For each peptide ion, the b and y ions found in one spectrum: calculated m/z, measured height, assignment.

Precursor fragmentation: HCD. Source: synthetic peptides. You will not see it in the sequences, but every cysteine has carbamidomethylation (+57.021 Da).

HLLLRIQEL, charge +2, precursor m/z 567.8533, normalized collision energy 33
132.102  3 [y(1)+]
251.150  56 [b(2)+]
261.145  1 [y(2)+]
317.213  2 [b(5)++]
364.234  5 [b(3)+]
373.755  1 [b(6)++]
389.203  1 [y(3)+]
437.785  7 [b(7)++]
477.318  1 [b(4)+]
502.306  10 [b(8)++]
633.419  3 [b(5)+]
658.388  7 [y(5)+]
746.504  2 [b(6)+]
771.472  25 [y(6)+]
874.562  3 [b(7)+]
884.556  100 [y(7)+]
997.640  50 [y(8)+]
1003.605  2 [b(8)+]

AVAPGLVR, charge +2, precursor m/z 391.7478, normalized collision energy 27
171.113  67 [b(2)+]
175.119  5 [y(1)+]
242.150  12 [b(3)+]
271.176  100 [y(5)++]
274.187  2 [y(2)+]
306.695  16 [y(6)++]
339.203  1 [b(4)+]
387.271  3 [y(3)+]
444.293  25 [y(4)+]
541.346  94 [y(5)+]
612.383  74 [y(6)+]
711.451  1 [y(7)+]

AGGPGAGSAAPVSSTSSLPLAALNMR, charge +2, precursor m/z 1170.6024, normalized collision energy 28
175.119  9 [y(1)+]
283.140  9 [b(4)+]
306.159  7 [y(2)+]
340.162  9 [b(5)+]
411.199  16 [b(6)+]
420.202  18 [y(3)+]
468.220  2 [b(7)+]
533.286  15 [y(4)+]
555.252  8 [b(8)+]
604.324  21 [y(5)+]
626.289  14 [b(9)+]
675.361  14 [y(6)+]
697.326  36 [b(10)+]
788.445  2 [y(7)+]
794.379  2 [b(11)+]
822.443  6 [y(16)++]
885.497  100 [y(8)+]
893.448  13 [b(12)+]
980.480  5 [b(13)+]
998.582  12 [y(9)+]
1067.512  3 [b(14)+]
1085.614  8 [y(10)+]
1172.646  12 [y(11)+]
1273.693  11 [y(12)+]
1360.725  14 [y(13)+]
1447.757  28 [y(14)+]
1455.707  8 [b(18)+]
1643.879  94 [y(16)+]
1714.916  13 [y(17)+]

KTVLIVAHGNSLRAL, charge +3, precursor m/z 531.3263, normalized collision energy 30
132.102  9 [y(1)+]
203.139  5 [y(2)+]
230.150  8 [b(2)+]
329.218  3 [b(3)+]
359.240  3 [y(3)+]
431.779  8 [b(8)++]
434.243  38 [y(8)++]
442.302  3 [b(4)+]
460.290  4 [b(9)++]
469.762  16 [y(9)++]
472.324  2 [y(4)+]
517.311  3 [b(10)++]
519.296  27 [y(10)++]
555.386  6 [b(5)+]
559.356  6 [y(5)+]
560.827  1 [b(11)++]
575.838  38 [y(11)++]
632.380  49 [y(12)++]
654.455  4 [b(6)+]
673.399  14 [y(6)+]
681.914  69 [y(13)++]
725.492  12 [b(7)+]
730.421  60 [y(7)+]
732.438  100 [y(14)++]
867.480  25 [y(8)+]
938.517  22 [y(9)+]
1037.585  15 [y(10)+]
1150.669  4 [y(11)+]
1263.753  2 [y(12)+]

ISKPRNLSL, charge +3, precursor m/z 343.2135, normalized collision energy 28
132.102  40 [y(1)+]
201.123  11 [b(2)+]
219.134  13 [y(2)+]
348.711  15 [b(6)++]
350.211  2 [y(6)++]
405.253  5 [b(7)++]
414.259  5 [y(7)++]
426.271  6 [b(4)+]
448.769  11 [b(8)++]
457.775  12 [y(8)++]
602.362  2 [y(5)+]
696.415  29 [b(6)+]
699.415  100 [y(6)+]
809.499  2 [b(7)+]

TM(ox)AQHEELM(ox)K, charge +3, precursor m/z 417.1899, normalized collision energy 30
147.113  57 [y(1)+]
249.090  35 [b(2)+]
293.126  6 [b(5)++]
294.148  34 [y(2)+]
320.127  3 [b(3)+]
357.647  5 [b(6)++]
401.692  78 [y(6)++]
407.232  27 [y(3)+]
422.169  15 [b(7)++]
465.721  10 [y(7)++]
501.240  100 [y(8)++]
536.275  30 [y(4)+]
574.757  51 [y(9)++]
585.245  4 [b(5)+]
665.317  46 [y(5)+]
802.376  52 [y(6)+]
843.330  13 [b(7)+]
956.414  4 [b(8)+]

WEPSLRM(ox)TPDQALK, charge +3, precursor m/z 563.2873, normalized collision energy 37
147.113  74 [y(1)+]
260.197  61 [y(2)+]
316.129  42 [b(2)+]
331.234  23 [y(3)+]
459.293  31 [y(4)+]
557.771  23 [b(9)++]
594.824  4 [y(10)++]
638.340  26 [y(11)++]
671.372  34 [y(6)+]
686.866  100 [y(12)++]
751.388  6 [y(13)++]
772.420  4 [y(7)+]
916.435  3 [b(7)+]
1114.535  11 [b(9)+]